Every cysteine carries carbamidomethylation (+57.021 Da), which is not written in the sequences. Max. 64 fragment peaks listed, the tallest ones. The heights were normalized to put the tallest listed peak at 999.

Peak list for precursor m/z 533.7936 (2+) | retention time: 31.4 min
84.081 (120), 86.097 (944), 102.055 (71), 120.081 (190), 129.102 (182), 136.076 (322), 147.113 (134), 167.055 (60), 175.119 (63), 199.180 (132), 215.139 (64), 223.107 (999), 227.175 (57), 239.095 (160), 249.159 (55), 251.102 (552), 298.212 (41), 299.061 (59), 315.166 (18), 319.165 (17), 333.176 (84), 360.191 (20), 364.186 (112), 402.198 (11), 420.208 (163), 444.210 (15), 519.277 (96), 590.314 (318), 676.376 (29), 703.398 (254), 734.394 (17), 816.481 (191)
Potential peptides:
1. SYLIAVSGEK (prob. 0.99)
Modifications: none; Error: +1.9 ppm; Observed mass: 1065.573 Da; Order not fixed by the main ion series: S1-Y2, G8-E9
Peaks accounted for:
ion	m/z
imm. K-NH3	84.081
imm. L/I	86.097
imm. E	102.055
y1-H2O+	129.102
imm. Y	136.076
y1+	147.113
int LI-CO	199.180
a2+	223.107
int LI	227.175
b2+	251.102
int LIA	298.212
y3-H2O+	315.166
y3+	333.176
b3+	364.186
y4-H2O+	402.198
y4+	420.208
y5+	519.277
y6+	590.314
y7+	703.398
y8+	816.481

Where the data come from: Peptides were generated by digestion with trypsin. Which instrument? Q Exactive HF.